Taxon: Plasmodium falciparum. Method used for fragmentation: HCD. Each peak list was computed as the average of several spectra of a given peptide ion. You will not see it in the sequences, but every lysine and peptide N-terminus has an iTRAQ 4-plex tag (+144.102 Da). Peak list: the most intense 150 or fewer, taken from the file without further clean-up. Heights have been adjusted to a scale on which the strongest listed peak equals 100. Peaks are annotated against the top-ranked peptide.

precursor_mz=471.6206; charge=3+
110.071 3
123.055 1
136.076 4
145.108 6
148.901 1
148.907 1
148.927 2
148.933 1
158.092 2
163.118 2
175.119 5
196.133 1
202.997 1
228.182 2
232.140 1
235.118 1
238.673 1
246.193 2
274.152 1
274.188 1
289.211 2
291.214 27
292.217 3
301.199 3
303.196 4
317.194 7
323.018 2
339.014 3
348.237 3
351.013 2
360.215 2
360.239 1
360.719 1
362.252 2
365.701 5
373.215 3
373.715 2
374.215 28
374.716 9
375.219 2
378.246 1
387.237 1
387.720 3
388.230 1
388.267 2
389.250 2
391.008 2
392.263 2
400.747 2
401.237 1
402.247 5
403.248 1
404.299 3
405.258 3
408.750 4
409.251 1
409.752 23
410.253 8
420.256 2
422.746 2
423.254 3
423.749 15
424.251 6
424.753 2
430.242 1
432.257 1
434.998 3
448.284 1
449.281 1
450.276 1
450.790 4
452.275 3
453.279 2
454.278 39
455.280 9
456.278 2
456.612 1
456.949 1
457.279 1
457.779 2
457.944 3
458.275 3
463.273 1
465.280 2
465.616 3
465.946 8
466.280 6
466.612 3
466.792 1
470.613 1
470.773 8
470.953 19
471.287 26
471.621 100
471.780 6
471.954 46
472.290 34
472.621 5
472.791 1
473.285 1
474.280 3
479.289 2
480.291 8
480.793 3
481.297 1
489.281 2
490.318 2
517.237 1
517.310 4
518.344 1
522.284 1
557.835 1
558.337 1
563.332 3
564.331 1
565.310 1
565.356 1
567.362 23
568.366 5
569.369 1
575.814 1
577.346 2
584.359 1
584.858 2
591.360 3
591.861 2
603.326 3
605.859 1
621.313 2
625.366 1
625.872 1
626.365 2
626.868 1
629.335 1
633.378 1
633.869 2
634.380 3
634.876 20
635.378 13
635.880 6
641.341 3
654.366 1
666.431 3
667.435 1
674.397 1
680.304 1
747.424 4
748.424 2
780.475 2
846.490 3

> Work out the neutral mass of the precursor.
1411.840 Da, i.e. (m/z − 1.00728) × 3.

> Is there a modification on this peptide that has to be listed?
No, none.

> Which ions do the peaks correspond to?
136.076 = Y immonium, 145.108 = tag ion, 232.140 = b1, 274.188 = y1-NH3, 291.214 = y1, 292.217 = y1+i, 317.194 = b3(2+), 365.701 = b4-NH3(2+), 374.215 = b4(2+), 374.716 = b4(2+)+i, 375.219 = b4(2+)+2i, 402.247 = internal KE, 403.248 = internal KE+i, 423.749 = b5(2+), 424.251 = b5(2+)+i, 424.753 = b5(2+)+2i, 454.278 = y2, 455.280 = y2+i, 456.278 = y2+2i, 465.616 = precursor-H2O(3+), 465.946 = precursor-NH3(3+), 466.280 = precursor-NH3(3+)+i, 466.612 = precursor-NH3(3+)+2i, 471.621 = precursor(3+), 471.954 = precursor(3+)+i, 472.290 = precursor(3+)+2i, 472.621 = precursor(3+)+3i, 480.291 = b6(2+), 480.793 = b6(2+)+i, 481.297 = b6(2+)+2i, 567.362 = y3, 568.366 = y3+i, 569.369 = y3+2i, 591.360 = y7(2+), 591.861 = y7(2+)+i, 633.378 = b3, 666.431 = y4, 667.435 = y4+i, 747.424 = b4, 748.424 = b4+i, 780.475 = y5, 846.490 = b5

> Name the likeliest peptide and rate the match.
SKENVLYK (prob. 0.99)

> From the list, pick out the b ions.
b1, b3, b4, b5 and b6.

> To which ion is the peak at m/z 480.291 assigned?
m/z 480.291 corresponds to b6(2+), i.e. the first 6 residues (SKENVL), charge 2+.